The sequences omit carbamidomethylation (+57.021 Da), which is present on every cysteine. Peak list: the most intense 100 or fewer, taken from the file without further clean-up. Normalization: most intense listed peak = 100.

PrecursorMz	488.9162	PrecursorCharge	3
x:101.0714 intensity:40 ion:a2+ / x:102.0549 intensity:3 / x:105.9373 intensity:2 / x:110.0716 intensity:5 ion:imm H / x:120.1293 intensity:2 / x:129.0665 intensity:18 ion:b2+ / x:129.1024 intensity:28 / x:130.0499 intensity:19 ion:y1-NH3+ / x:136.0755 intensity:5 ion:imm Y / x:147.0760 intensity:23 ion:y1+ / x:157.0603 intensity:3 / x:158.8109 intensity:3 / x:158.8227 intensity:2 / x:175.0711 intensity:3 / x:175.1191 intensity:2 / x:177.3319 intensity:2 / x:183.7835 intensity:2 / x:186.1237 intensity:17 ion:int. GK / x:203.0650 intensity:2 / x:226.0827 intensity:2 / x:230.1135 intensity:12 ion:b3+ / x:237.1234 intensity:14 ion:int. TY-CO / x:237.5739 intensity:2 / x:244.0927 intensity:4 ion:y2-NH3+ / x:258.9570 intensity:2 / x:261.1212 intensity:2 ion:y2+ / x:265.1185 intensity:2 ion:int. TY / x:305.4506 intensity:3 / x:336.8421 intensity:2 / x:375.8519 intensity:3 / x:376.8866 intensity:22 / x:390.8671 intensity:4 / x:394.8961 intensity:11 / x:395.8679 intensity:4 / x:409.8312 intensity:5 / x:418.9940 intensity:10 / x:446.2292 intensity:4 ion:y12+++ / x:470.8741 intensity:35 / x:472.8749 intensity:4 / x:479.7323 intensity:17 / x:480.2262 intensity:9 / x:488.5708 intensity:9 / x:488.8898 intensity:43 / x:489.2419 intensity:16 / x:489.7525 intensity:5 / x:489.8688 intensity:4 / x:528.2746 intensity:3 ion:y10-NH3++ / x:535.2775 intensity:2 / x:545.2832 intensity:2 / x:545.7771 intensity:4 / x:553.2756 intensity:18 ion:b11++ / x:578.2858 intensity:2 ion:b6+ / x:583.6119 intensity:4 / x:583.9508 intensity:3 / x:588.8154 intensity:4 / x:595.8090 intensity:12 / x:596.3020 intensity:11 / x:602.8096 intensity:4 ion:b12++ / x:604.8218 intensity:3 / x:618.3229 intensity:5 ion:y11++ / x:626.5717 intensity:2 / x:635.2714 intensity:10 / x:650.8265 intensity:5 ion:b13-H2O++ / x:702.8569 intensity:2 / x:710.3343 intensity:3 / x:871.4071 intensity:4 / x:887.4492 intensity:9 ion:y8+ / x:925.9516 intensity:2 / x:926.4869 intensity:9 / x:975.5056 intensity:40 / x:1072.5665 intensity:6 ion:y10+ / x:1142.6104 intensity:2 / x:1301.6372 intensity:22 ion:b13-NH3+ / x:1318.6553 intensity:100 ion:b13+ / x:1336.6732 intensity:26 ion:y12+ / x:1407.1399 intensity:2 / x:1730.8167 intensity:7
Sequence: GATYGKPVHHGVNQ 99%
Mods: none; Matched intensity: 48%; Precursor neutral mass: 1463.727 Da

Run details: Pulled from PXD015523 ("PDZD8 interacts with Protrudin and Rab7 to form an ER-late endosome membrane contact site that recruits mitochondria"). The biological material was derived from Homo sapiens. Proteins were proteolysed with trypsin. Acquisition instrument: Q Exactive Plus. Fragment m/z values are singly charged equivalents where a charge could be assigned, and as recorded otherwise.